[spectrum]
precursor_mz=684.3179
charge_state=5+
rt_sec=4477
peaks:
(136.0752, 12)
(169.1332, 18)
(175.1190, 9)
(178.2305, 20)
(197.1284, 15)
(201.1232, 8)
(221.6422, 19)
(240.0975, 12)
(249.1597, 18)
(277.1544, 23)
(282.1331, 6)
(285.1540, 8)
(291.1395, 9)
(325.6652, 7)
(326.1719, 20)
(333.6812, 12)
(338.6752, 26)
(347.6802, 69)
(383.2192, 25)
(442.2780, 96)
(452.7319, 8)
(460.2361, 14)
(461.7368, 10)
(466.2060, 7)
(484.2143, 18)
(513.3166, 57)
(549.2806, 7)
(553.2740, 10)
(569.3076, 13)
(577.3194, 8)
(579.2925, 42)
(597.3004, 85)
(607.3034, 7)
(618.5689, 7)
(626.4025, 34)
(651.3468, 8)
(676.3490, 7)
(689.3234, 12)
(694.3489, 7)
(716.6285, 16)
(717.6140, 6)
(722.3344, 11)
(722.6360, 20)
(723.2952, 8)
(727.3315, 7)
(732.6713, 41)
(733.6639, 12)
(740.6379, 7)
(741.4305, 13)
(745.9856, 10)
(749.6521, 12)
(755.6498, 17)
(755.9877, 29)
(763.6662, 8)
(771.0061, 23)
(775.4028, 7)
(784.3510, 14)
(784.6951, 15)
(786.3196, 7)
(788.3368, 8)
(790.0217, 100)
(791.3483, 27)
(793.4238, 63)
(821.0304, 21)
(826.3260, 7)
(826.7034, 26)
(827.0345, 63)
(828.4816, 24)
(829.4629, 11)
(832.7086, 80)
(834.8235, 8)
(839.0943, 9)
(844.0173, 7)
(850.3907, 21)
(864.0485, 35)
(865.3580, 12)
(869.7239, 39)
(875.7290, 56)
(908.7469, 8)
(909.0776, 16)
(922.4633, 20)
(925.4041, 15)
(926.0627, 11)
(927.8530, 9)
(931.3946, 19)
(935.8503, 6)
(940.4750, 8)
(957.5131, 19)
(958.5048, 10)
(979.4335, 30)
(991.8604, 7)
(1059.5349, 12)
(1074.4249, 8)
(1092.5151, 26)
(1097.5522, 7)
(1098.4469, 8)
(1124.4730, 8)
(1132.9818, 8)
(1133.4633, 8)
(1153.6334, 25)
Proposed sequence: SGTHTLPVEQGDMQGHFSMSVPVESDIAPVAR + a calcium ion in place of two protons (+37.947 Da) (site open) (0.90)
Protein match: Alpha-2-macroglobulin (A2M, Q7SIH1)
Neutral mass: 3416.553 Da
Peak annotations:
int. PV-CO 169.13
y1 175.12
int. PV 197.13
y4(2+) 221.64
int. PVE 326.17
b7-H2O(2+) 338.68
b7(2+) 347.68
y4 442.28
b9-H2O(2+) 452.73
b9(2+) 461.74
b5-H2O 466.21
b5 484.21
y5 513.32
a6 569.31
y11(2+) 577.32
b6-H2O 579.29
b6 597.30
y6 626.40
y19(3+) 676.35
b7 694.35
b20(3+) 722.64
y7 741.43
b21(3+) 755.65
b21(3+)+i 755.99
y21(3+) 771.01
b8-H2O 775.40
y22(3+) 790.02
b8 793.42
b23(3+) 821.03
y23(3+) 832.71
b24(3+) 864.05
y24(3+) 875.73
y25(3+) 908.75
y25(3+)+i 909.08
b9 922.46
b26(3+) 931.39
y9-NH3 940.48
y9 957.51
b20-H2O(2+) 1074.42
b21-NH3(2+) 1124.47
b21(2+) 1132.98
y11 1153.63

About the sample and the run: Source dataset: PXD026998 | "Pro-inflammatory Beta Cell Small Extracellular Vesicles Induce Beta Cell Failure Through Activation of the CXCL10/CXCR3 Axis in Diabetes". Species sampled: Mus musculus. Digested with trypsin. Which instrument and fragmentation? Orbitrap Fusion Lumos and HCD.